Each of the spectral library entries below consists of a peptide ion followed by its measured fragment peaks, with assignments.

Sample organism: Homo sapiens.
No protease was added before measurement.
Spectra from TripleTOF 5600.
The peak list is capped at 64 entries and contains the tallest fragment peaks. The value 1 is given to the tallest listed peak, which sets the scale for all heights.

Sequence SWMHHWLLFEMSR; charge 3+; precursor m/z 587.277
#1 110.073 [0.182] <imm H>
#2 120.082 [0.251] <imm F>
#3 132.086 [0.076]
#4 187.083 [0.087]
#5 246.123 [0.316] <a2+>
#6 257.198 [0.155]
#7 259.126 [0.116]
#8 269.102 [0.151] <MH internal>
#9 269.118 [0.144]
#10 274.117 [0.243] <b2+>
#11 274.127 [0.182]
#12 277.132 [0.098]
#13 317.177 [0.262]
#14 324.148 [0.145] <HW internal>
#15 388.161 [0.073]
#16 393.200 [0.251] <y3+>
#17 406.159 [0.151] <MHH internal>
#18 406.176 [0.086]
#19 419.185 [0.079]
#20 489.722 [0.155] <b7++>
#21 489.735 [0.078]
#22 522.219 [0.149]
#23 522.232 [0.166] <y4+>
#24 522.251 [0.141]
#25 522.265 [0.091]
#26 542.215 [0.083] <b4+>
#27 542.225 [0.101]
#28 542.235 [0.074]
#29 546.254 [0.079]
#30 546.268 [0.079] <b8++>
#31 549.238 [0.075]
#32 651.289 [0.321] <y5-H2O+>
#33 669.294 [1.000] <y5+>
#34 669.311 [0.708]
#35 669.327 [0.370] <y10-H2O++>
#36 679.283 [0.250] <b5+>
#37 679.298 [0.169]
#38 782.360 [0.131]
#39 782.380 [0.395] <y6+>
#40 782.405 [0.296]
#41 785.369 [0.126]
#42 865.338 [0.183]
#43 865.354 [0.083] <b6+>
#44 865.373 [0.109]
#45 895.441 [0.085]
#46 895.457 [0.176]
#47 895.475 [0.126] <y7+>
#48 895.486 [0.147]
#49 895.496 [0.101]
#50 895.509 [0.076]
#51 950.500 [0.092]
#52 978.424 [0.120]
#53 978.454 [0.102] <b7+>
#54 978.465 [0.120]
#55 978.478 [0.110]
#56 1081.534 [0.105]
#57 1081.545 [0.113] <y8+>
#58 1081.557 [0.183]
#59 1081.567 [0.087]
#60 1081.580 [0.122]
#61 1081.593 [0.121]
#62 1218.588 [0.169]
#63 1218.625 [0.089] <y9+>
#64 1486.710 [0.103] <y11+>
P(correct): 99%

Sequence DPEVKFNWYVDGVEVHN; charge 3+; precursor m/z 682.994
#1 110.073 [0.290] <imm H>
#2 132.076 [0.164]
#3 136.072 [0.269]
#4 136.076 [0.269] <imm Y>
#5 239.160 [0.214]
#6 270.113 [0.346] <y2+>
#7 317.175 [0.218]
#8 326.175 [0.156] <PEV internal>
#9 342.126 [0.219]
#10 342.131 [0.219] <b3+>
#11 401.170 [0.217] <DGVE internal>
#12 498.226 [0.177] <y4+>
#13 500.240 [0.222] <b8-NH3++>
#14 539.250 [0.179]
#15 576.296 [0.135] <KFNW internal>
#16 637.297 [0.323] <y6-NH3+>
#17 654.321 [0.137] <y6+>
#18 654.328 [0.137]
#19 654.336 [0.137]
#20 722.343 [0.139]
#21 769.333 [0.472]
#22 769.348 [1.000] <y7+>
#23 769.359 [0.477]
#24 769.372 [0.238]
#25 800.426 [0.135]
#26 830.436 [0.262] <b7+>
#27 833.434 [0.138]
#28 849.395 [0.229]
#29 856.423 [0.139]
#30 868.410 [0.338] <y8+>
#31 868.441 [0.291]
#32 880.411 [0.141] <b15-H2O++>
#33 881.410 [0.141]
#34 895.376 [0.158]
#35 910.407 [0.144]
#36 921.457 [0.144]
#37 934.420 [0.145]
#38 935.545 [0.145]
#39 939.464 [0.145]
#40 959.411 [0.162]
#41 986.457 [0.164]
#42 1015.468 [0.171]
#43 1016.492 [0.353] <b8+>
#44 1016.524 [0.147]
#45 1022.513 [0.153]
#46 1047.463 [0.148]
#47 1090.584 [0.149]
#48 1115.609 [0.150]
#49 1151.546 [0.301] <a9+>
#50 1179.488 [0.252]
#51 1179.586 [0.207] <b9+>
#52 1179.601 [0.151]
#53 1360.675 [0.156]
#54 1537.640 [0.215]
#55 1659.794 [0.164]
#56 1793.510 [0.168]
#57 1913.940 [0.171] <y16-H2O+>
#58 1995.011 [0.173]
#59 2045.975 [0.284]
#60 2046.036 [0.182]
#61 2146.070 [0.177]
#62 2394.200 [0.184]
#63 3867.113 [0.141]
#64 4419.808 [0.151]
P(correct): 99%